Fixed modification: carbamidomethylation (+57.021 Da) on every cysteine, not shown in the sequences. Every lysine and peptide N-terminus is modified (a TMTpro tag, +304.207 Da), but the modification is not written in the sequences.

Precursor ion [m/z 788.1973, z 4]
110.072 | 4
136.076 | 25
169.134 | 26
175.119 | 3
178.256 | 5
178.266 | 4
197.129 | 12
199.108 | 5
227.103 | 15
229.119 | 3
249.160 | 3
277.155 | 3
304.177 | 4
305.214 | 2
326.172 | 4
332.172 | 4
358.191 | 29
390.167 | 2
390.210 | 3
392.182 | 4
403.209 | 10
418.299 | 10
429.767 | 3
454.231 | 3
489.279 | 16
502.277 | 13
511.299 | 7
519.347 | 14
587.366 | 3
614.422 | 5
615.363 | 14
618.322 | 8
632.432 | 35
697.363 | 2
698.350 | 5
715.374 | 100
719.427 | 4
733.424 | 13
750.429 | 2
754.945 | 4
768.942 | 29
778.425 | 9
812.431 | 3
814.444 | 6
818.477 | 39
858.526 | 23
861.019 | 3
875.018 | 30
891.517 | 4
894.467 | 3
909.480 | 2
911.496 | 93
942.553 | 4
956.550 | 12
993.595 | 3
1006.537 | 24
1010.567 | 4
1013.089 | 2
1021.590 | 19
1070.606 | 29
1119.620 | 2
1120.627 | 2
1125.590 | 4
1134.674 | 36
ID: LTLPEYLPPHAVIYIDVPVPEVQSR
Estimated confidence: very strong, 99%
Modifications: only the fixed ones | Calculated monoisotopic mass: 3148.7497 Da | Precursor mass error: +3.3 ppm | Bond coverage: 20 of 24 | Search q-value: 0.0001 | Protein's organism: Mus musculus | Measured neutral mass: 3148.760 Da | Order taken from the database: P4-E5, P8-H10, Q23-S24
Annotation: 715.374 y_6+; 911.496 y_8+; 818.477 b_12++; 1134.674 b_7+; 632.432 b_3+; 875.018 b_13++; 1070.606 b_16++; 768.942 b_11++; 358.191 y_6++; 169.134 internal VP-CO; 136.076 immonium Y; 858.526 b_5+; 1021.590 b_6+; 489.279 y_4+; 227.103 internal PE; 519.347 b_2+; 615.363 internal PPHAVI; 733.424 b_10++; 502.277 internal PPHAV; 197.129 internal VP; 956.550 b_14++; 403.209 internal PPHA; 418.299 b_1+; 618.322 y_5+; 814.444 y_7+; 698.350 y_6-NH3+; 199.108 internal PE-CO; 614.422 b_3-H2O+; 332.172 internal PPH; 326.172 internal VPE; 1010.567 y_9+; 1125.590 y_10+; 392.182 internal YID; 110.072 immonium H; 175.119 y_1+; 249.160 internal YL-CO; 229.119 internal ID; 454.231 internal PEVQ; 894.467 y_8-NH3+; 993.595 a_6+; 390.210 y_3+; 277.155 internal YL; 1013.089 b_15++; 390.167 internal PEY; 697.363 y_6-H2O+; 305.214 cleaved tag

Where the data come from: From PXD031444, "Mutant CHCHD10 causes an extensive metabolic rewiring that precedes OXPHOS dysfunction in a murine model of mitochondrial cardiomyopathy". Sampled organism(s): Mus musculus. Recorded for this sample: material: heart. The proteins underwent trypsin digestion. Which instrument and fragmentation? Orbitrap Fusion Lumos and HCD.